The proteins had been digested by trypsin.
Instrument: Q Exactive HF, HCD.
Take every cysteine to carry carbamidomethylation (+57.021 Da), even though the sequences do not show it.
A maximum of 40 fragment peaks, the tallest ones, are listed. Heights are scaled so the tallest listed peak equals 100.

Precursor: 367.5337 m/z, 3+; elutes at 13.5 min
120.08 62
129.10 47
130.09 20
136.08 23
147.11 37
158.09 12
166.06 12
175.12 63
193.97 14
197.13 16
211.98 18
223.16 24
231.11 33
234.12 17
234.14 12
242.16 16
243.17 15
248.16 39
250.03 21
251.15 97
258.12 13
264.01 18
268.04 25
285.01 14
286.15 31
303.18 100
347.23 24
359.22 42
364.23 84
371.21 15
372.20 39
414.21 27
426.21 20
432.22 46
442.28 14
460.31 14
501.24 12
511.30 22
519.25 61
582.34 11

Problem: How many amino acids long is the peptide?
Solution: It has 9 residues.

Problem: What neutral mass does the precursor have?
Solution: The m/z less the proton mass (1.00728), all multiplied by 3, is 1099.579 Da.

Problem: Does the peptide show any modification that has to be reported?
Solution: Negative.

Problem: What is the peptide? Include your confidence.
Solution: LHLFASEQR
Confidence: confident, 99%

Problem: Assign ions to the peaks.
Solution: 303.18 y2, 251.15 b2, 364.23 b3, 175.12 y1, 120.08 immonium F, 519.25 y4, 432.22 y3, 286.15 y2-NH3, 414.21 y3-H2O, 223.16 a2, 511.30 b4, 158.09 y1-NH3, 501.24 y4-H2O, 582.34 b5

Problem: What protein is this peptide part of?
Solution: DnaJ homolog subfamily C member 13 (DNAJC13, O75165), residues 179 to 187.

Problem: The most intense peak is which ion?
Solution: The peak at m/z 303.18 is y2: the last 2 residues (QR), charge 1+.